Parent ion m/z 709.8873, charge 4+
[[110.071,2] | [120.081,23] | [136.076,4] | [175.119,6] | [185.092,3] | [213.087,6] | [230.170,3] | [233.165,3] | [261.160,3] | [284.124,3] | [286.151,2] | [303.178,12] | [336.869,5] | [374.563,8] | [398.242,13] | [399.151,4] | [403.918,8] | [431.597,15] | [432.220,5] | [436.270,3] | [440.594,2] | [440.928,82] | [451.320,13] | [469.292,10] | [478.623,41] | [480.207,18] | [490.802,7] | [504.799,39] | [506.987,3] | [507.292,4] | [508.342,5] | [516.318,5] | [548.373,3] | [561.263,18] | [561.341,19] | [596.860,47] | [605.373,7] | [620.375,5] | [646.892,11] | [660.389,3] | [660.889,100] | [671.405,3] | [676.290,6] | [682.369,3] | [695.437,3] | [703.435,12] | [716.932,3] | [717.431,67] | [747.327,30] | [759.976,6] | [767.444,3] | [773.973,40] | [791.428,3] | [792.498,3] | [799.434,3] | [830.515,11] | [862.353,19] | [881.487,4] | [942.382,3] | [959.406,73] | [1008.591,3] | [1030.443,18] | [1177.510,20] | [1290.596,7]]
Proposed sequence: (+304.21)-RLEPAHLAQLLLFAPDADEEQR
Confidence: near certain
Elemental formula: C120[13C]7H203N33[15N]2O38; Mass error: -0.1 ppm; Explained intensity: 85%; Cleavages seen: 18 of 21; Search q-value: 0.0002; Protein match: Delphilin (Grid2ip, Q0QWG9); Protein positions: 920-941; Taxon: Mus musculus; Precursor neutral mass: 2835.520 Da
Peak identities: 110.07 = imm. H; 120.08 = imm. F; 175.12 = y1; 185.09 = int(PD-CO); 213.09 = int(PD); 233.17 = int(LF-CO); 261.16 = int(LF); 284.12 = int(APD); 286.15 = y2-NH3; 303.18 = y2; 336.87 = b6^3; 374.56 = b7^3; 398.24 = b8^3; 399.15 = int(PDAD); 432.22 = y3; 436.27 = b5^2; 440.93 = b9^3; 478.62 = b10^3; 480.21 = y8^2; 504.80 = b6^2; 516.32 = b11^3; 561.26 = y4; 561.34 = b7^2; 596.86 = b8^2; 660.89 = b9^2; 676.29 = y5; 703.44 = b3; 717.43 = b10^2; 747.33 = y6; 773.97 = b11^2; 830.52 = b12^2; 862.35 = y7; 942.38 = y8-NH3; 959.41 = y8; 1008.59 = b6; 1030.44 = y9; 1177.51 = y10; 1290.60 = y11

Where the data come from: Species of origin: Mus musculus. Cleavage enzyme: trypsin. Mass spectrometer: Orbitrap Eclipse. Fragmentation method: HCD.